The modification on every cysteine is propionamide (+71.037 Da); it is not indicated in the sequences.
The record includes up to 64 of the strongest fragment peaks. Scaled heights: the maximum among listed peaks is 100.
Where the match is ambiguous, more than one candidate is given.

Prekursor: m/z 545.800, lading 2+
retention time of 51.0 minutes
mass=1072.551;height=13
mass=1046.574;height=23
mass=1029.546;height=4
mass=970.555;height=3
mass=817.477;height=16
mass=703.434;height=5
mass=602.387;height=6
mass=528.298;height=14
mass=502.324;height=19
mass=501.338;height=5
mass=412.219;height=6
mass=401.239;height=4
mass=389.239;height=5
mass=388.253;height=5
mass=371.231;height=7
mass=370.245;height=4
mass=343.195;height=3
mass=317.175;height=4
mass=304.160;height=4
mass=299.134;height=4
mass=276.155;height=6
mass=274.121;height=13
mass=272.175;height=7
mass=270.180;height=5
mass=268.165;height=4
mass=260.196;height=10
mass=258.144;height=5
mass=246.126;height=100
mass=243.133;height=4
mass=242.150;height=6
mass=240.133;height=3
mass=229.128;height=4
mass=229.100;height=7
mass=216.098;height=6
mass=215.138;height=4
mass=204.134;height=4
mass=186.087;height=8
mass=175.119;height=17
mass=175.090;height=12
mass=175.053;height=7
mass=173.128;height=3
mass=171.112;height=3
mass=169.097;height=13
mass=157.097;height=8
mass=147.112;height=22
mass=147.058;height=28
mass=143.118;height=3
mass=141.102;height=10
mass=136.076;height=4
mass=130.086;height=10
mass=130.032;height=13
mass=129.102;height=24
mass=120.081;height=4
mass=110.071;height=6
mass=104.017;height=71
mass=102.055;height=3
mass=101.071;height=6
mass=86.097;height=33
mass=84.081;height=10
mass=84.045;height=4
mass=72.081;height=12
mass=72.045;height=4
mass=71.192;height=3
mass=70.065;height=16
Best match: CVNTTLQIK, 99%
Formula: C46H83N13O15S | Matched intensity: 47% | Cleavages seen: 7 of 8 | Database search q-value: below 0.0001 | Protein's organism: Homo sapiens | Neutral mass: 1089.585 Da | Residues the ladder does not order: C1-V2
Annotation: y_1+ 147.11, y_2+ 260.20, y_3+ 388.25, y_4+ 501.34, y_5+ 602.39, y_6+ 703.43, y_7+ 817.48, b_2+ 274.12, y_1-H2O+ 129.10, y_1-NH3+ 130.09, y_3-H2O+ 370.25, y_3-NH3+ 371.23, a_1+ 147.06, a_2+ 246.13, int. TLQ 343.20, immonium V 72.08, immonium Q-NH3 84.05, immonium K-NH3 84.08, immonium L/I 86.10, immonium Q 101.07

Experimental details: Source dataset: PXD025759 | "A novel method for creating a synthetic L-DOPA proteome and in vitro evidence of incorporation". The sample comes from Homo sapiens. Proof-of-concept study creating L-DOPA-containing peptides by enzymatic tyrosinase conversion of a whole-proteome digest, to support detection of L-DOPA misincorporation into proteins. A pooled digest of untreated SH-SY5Y neuroblastoma cells was analysed unconverted and after tyrosinase conversion at three enzyme-to-peptide ratios. The sample: strain: SH-SY5Y; material: cell lysate tryptic digest (pooled, untreated cells); treatment: none (unconverted control digest); dose: none. Proteins were cut into peptides with trypsin. The data come from Q Exactive.